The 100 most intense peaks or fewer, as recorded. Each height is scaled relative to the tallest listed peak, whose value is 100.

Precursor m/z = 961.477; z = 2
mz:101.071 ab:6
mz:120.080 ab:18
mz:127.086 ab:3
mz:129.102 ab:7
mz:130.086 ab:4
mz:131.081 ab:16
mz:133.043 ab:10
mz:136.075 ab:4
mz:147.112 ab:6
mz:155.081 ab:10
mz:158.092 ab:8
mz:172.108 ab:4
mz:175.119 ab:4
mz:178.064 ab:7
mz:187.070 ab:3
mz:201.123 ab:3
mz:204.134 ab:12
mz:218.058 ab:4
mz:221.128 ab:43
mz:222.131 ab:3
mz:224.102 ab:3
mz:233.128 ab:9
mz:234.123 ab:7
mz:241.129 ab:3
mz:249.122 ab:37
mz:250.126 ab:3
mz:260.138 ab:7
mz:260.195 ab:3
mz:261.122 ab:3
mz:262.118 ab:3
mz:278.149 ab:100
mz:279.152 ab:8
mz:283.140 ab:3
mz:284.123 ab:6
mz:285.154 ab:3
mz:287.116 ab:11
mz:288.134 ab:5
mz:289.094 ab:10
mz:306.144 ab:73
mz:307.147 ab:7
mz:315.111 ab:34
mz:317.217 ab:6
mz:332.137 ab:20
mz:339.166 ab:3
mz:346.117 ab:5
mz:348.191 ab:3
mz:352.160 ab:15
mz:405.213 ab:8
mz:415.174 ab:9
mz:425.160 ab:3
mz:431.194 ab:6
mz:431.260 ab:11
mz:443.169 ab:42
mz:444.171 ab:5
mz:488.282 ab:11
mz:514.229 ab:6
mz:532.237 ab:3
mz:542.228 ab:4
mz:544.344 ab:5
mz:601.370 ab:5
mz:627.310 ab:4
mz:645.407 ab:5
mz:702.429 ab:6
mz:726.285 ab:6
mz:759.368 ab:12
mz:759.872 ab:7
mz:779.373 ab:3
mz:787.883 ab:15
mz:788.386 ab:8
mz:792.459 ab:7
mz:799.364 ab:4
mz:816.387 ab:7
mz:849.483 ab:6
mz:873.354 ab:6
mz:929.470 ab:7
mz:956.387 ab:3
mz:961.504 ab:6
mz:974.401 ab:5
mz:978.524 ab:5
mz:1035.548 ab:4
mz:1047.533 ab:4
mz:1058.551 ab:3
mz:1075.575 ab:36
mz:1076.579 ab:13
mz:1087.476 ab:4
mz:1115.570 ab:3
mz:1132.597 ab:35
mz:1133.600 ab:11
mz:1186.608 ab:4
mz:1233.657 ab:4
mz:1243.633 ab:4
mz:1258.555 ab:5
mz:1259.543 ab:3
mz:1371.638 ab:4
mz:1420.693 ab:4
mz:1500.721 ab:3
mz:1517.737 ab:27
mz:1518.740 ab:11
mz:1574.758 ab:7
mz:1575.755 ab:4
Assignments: 147.112 y1 +K | 260.195 y2 +I | 431.260 y4 +GN | 544.344 y5 +L | 792.459 y7 +FT | 978.524 y9 +GE | 1075.575 y10 +P | 1420.693 y13 +GC[Carbamidomethyl]Q | 1517.737 y14 +P | 759.368 y14(2+) | 306.144 b2 +[Carbamidomethyl]-TF | 405.213 b3 +V | 129.102 y1-H2O | 130.086 y1-NH3 | 1058.551 y10-NH3 | 1186.608 y11-NH3 | 1500.721 y14-NH3 | 288.134 b2-H2O | 1259.543 b11-H2O | 131.081 a1 | 278.149 a2 | 283.140 internal-QPG | 284.123 internal-PGE | 285.154 internal-LGN | 315.111 internal-PGC[Carbamidomethyl] | 346.117 internal-GC[Carbamidomethyl]Q | 431.194 internal-PGEF | 443.169 internal-PGC[Carbamidomethyl]Q | 532.237 internal-PGEFT | 101.071 imm(Q) | 120.080 imm(F) | 133.043 imm(C(cam)) | 279.152 a2+i | 307.147 b2+i | 444.171 internal-PGC[Carbamidomethyl]Q+i | 759.872 y14(2+)+i | 1076.579 y10+i | 1518.740 y14+i
Sequences that fit:
  [Carbamidomethyl]-TFVPGC[Carbamidomethyl]QPGEFTLGNIK (75%)
  anything else (25%)

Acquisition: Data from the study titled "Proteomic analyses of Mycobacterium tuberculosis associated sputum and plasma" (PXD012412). The study covers Mycobacterium tuberculosis and Homo sapiens. Conditions of this sample: extract: FASP tryptic digest. The protease here was trypsin. Instrument: Q Exactive (fragmentation by HCD).